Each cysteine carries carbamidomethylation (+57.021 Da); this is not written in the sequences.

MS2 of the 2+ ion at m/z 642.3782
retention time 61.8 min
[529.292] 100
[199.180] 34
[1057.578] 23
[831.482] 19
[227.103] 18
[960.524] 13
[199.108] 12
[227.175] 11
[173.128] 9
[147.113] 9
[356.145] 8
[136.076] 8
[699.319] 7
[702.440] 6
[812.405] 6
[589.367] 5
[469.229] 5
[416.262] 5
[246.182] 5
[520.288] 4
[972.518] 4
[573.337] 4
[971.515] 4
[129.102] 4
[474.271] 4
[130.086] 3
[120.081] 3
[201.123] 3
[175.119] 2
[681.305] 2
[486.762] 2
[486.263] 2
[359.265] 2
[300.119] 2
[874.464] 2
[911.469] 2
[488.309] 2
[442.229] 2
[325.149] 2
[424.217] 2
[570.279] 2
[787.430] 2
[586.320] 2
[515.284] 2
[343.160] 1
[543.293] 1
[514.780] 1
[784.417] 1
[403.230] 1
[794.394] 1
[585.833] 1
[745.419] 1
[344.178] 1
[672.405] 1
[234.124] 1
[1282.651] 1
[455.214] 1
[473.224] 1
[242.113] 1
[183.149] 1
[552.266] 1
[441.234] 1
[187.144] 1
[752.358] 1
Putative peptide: LLPEELTEIVK, probability 99%
PTMs: none; Intensity explained: 74%; Cleavages seen: 9 of 10; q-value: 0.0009; Source protein: EF-hand domain-containing protein (PSYICH_LOCUS10773, A0A9P0D503); Residues: 58-68; Organism: Psylliodes chrysocephalus; Measured neutral mass: 1282.742 Da; Residues the ladder does not order: L6-T7
Peak labels:
y9^2: 529.29
a2: 199.18
y9: 1057.58
y7: 831.48
int(PE): 227.10
y8: 960.52
int(PE-CO): 199.11
b2: 227.18
y1: 147.11
int(PEE): 356.15
int(PEELTE): 699.32
y6: 702.44
int(LPEE): 469.23
y2: 246.18
y9-H2O^2: 520.29
y1-H2O: 129.10
y1-NH3: 130.09
y3: 359.27
y4: 488.31
int(PEELT): 570.28
y10^2: 585.83
int(EELT): 473.22

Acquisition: Sample origin: Psylliodes chrysocephalus. Experimental condition: material: whole body, adult females (pool of 4). The proteins underwent trypsin digestion. The peptide ions were fragmented by HCD; the mass spectrometer was Q Exactive.